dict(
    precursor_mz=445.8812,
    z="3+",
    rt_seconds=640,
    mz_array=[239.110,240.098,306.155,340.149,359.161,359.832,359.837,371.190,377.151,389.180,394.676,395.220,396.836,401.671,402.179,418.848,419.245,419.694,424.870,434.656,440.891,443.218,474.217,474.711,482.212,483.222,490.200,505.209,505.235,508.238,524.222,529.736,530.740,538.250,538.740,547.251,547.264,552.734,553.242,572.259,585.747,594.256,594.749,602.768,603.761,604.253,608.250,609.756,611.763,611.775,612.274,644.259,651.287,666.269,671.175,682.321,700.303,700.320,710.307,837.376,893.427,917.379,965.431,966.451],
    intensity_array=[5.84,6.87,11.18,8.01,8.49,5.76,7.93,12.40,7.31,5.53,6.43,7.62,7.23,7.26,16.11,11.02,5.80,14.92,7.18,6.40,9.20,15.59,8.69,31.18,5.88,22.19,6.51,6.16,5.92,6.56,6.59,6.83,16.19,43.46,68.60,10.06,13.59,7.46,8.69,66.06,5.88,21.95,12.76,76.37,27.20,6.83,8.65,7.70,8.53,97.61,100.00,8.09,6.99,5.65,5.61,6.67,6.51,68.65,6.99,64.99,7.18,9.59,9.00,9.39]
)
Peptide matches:
1. IEQQHQEHMR (near certain)
Chemical formula: C54H86N20O18S | Calculated monoisotopic mass: 1334.6150 Da | Cleavages seen: 8 of 9 | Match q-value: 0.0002 | Protein match: Uncharacterized protein (NEF87_003829, A0ABY6HVL2) | Location: 494-503 | Protein's organism: Candidatus Lokiarchaeum
Annotated peaks:
y2: 306.155
y3: 443.218
y4: 572.259
y5: 700.320
y6: 837.376
y7: 965.431
y7²⁺: 483.222
y8²⁺: 547.251
y9²⁺: 611.775
b3: 371.190
b7: 893.427
y5-H2O: 682.321
y7-H2O²⁺: 474.217
y7-NH3²⁺: 474.711
y8-H2O²⁺: 538.250
y8-NH3²⁺: 538.740
y9-H2O²⁺: 602.768
y9²⁺ M+1: 612.274

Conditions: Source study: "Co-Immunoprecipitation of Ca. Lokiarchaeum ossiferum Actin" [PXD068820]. The sample is from Candidatus Lokiarchaeum ossiferum. The sample: material: formaldehyde-crosslinked cell lysate; treatment: anti-Lokiactin antibody pull-down; extract: immunoprecipitation, on-bead digest. Enzyme used for proteolysis: trypsin. Which instrument? timsTOF HT.